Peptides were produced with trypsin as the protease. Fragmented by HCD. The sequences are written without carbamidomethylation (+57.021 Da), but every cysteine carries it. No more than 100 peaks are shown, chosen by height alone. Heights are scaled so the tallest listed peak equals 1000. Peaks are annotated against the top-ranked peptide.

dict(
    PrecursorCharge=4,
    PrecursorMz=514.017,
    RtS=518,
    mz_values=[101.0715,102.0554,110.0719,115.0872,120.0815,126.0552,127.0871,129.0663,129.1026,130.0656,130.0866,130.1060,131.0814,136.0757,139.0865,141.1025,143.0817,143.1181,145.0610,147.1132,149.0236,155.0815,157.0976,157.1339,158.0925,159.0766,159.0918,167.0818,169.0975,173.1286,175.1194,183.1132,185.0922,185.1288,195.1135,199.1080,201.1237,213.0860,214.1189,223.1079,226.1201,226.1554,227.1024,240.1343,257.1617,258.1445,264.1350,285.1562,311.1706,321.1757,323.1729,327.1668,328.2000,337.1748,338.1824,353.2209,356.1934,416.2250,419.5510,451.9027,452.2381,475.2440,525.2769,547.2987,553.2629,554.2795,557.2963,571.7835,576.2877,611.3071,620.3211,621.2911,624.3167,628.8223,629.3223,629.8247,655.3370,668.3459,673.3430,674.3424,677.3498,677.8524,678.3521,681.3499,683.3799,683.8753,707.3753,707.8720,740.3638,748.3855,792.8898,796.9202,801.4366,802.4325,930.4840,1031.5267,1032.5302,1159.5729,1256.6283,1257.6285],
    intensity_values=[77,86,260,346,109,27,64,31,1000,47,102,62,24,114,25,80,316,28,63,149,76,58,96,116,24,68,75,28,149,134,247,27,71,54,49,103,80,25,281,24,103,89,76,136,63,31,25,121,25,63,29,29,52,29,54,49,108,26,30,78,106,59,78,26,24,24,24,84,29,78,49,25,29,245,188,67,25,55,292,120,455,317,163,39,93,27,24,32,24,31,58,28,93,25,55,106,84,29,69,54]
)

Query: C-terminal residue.
Residue: arginine (R).

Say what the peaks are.
175.1194 y1
338.1824 y2
475.2440 y3
576.2877 y4
673.3430 y5
337.1748 y5 2+
801.4366 y6
930.4840 y7
1031.5267 y8
1256.6283 y10
628.8223 y10 2+
419.5510 y10 3+
677.3498 y11 2+
451.9027 y11 3+
792.8898 y14 2+
143.0817 b2
214.1189 b3
285.1562 b4
356.1934 b5
158.0925 y1-NH3
655.3370 y5-H2O
571.7835 y9-NH3 2+
668.3459 y11-H2O 2+
115.0872 a2
257.1617 a4
328.2000 a5
145.0610 SG internal
157.0976 SP-CO internal
157.1339 AL-CO internal
167.0818 SP-H2O internal
173.1286 LS-CO internal
183.1132 LS-H2O internal
185.0922 SP internal
185.1288 AL internal
195.1135 PP internal
199.1080 PT internal
201.1237 LS internal
226.1201 PQ internal
226.1554 KP internal
240.1343 EK-H2O internal
258.1445 EK internal
323.1729 PPQ internal
327.1668 PQT internal
553.2629 PPQTE internal
101.0715 imm. Q
102.0554 imm. E
110.0719 imm. H
136.0757 imm. Y
452.2381 y11 3+ iso1
629.3223 y10 2+ iso1
629.8247 y10 2+ iso2
674.3424 y5 iso1
677.8524 y11 2+ iso1
678.3521 y11 2+ iso2
1032.5302 y8 iso1
1257.6285 y10 iso1

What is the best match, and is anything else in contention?
AAAAALSGSPPQTEKPTHYR 99%

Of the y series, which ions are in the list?
y1, y2, y3, y4, y5, y6, y7, y8, y10, y11 and y14.

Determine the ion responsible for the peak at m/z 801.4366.
The ion y6 accounts for m/z 801.4366: the last 6 residues (KPTHYR), charge 1+.

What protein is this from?
Putative E3 ubiquitin-protein ligase UNKL (UNKL, Q9H9P5), residues 7 to 26.

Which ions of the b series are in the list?
b2, b3, b4 and b5.